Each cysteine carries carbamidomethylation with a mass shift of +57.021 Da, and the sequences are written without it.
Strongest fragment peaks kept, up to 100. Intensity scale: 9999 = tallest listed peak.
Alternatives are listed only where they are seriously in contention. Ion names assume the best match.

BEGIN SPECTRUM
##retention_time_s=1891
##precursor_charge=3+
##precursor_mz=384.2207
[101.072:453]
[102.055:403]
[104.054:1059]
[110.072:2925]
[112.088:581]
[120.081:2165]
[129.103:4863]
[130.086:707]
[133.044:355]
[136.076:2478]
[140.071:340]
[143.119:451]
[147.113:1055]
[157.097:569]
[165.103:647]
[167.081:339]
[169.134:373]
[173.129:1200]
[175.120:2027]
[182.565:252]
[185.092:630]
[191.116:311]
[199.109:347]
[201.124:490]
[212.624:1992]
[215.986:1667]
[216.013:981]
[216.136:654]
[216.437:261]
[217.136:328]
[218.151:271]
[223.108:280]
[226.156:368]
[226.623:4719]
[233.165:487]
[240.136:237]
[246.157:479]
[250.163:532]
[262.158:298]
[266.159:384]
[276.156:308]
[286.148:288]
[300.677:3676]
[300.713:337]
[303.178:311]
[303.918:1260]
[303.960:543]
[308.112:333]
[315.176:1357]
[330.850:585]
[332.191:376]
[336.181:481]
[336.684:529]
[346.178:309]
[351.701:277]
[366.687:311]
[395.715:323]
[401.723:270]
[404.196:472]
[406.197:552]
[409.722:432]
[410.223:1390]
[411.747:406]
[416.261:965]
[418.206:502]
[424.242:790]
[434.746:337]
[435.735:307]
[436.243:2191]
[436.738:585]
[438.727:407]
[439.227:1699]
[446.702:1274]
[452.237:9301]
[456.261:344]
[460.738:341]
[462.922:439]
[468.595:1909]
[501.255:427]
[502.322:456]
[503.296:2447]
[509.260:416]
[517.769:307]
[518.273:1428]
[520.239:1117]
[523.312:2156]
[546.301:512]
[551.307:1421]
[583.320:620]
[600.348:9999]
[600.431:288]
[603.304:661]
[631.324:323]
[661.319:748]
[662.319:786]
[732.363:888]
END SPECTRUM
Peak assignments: Imm-Q at 101.072; Imm-H at 110.072; Imm-R-17 at 112.088; internal PS-28 at 157.097; internal PS-18 at 167.081; internal SL-28 at 173.129; y1 at 175.120; internal PS at 185.092; internal SL at 201.124; b4^2+ at 226.623; b5^2+ at 276.156; y2-17 at 286.148; y5^2+ at 300.677; y2 at 303.178; b3 at 315.176; y7-17^2+ at 410.223; y3 at 416.261; a4 at 424.242; b4 at 452.237; y4 at 503.296; a5 at 523.312; b5 at 551.307; y5-17 at 583.320; y5 at 600.348; b6-17 at 631.324
ID: RSAHVPSLQR
ID confidence: very strong, 99%
Alternatives: n/a
Modified residues: none
Elemental formula: C48H83N19O14
Calculated monoisotopic mass: 1149.6367 Da
Error: +3.1 ppm
Cleavages seen: 7 of 9
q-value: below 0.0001
Measured neutral mass: 1149.640 Da
Residues whose order the peaks leave open: R1-A3

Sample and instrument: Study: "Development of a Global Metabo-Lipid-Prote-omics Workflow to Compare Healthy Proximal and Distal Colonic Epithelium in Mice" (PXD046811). Derived from Mus musculus. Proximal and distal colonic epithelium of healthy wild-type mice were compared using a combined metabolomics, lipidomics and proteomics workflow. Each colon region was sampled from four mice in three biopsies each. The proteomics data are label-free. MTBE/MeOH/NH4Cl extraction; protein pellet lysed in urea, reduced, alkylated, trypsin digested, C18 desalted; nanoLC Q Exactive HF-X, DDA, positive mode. Sample details: genotype: wild type; health: healthy. The enzyme used for digestion was trypsin. MS2 spectra: HCD, acquired on Q Exactive HF-X.